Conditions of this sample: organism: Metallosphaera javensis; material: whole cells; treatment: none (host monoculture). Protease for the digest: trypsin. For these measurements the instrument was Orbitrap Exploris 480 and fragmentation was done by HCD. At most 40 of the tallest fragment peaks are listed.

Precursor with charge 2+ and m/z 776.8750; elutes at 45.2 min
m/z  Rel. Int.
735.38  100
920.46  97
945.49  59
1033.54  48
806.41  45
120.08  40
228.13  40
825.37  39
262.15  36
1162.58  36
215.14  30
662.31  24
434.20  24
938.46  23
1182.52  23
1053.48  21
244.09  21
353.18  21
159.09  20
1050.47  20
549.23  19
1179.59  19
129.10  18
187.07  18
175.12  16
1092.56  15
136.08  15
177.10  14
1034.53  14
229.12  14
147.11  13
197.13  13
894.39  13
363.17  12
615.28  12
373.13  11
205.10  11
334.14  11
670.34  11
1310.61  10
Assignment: GEGFEINAPAYTQR (confident, 99%)
PTMs: none; Precursor mass error: +2.4 ppm; Share of listed intensity explained: 49%; Cleavages seen: 8 of 13; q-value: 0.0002; Neutral mass: 1551.735 Da; Stretches of unproven order: G1-E2, P9-Q13
Assignments:
m/z 120.08: immonium F
m/z 136.08: immonium Y
m/z 175.12: y1
m/z 177.10: int. GF-CO
m/z 187.07: b2
m/z 205.10: int. GF
m/z 228.13: int. IN
m/z 244.09: b3
m/z 334.14: int. EGF
m/z 735.38: y6
m/z 806.41: y7
m/z 920.46: y8
m/z 1033.54: y9
m/z 1162.58: y10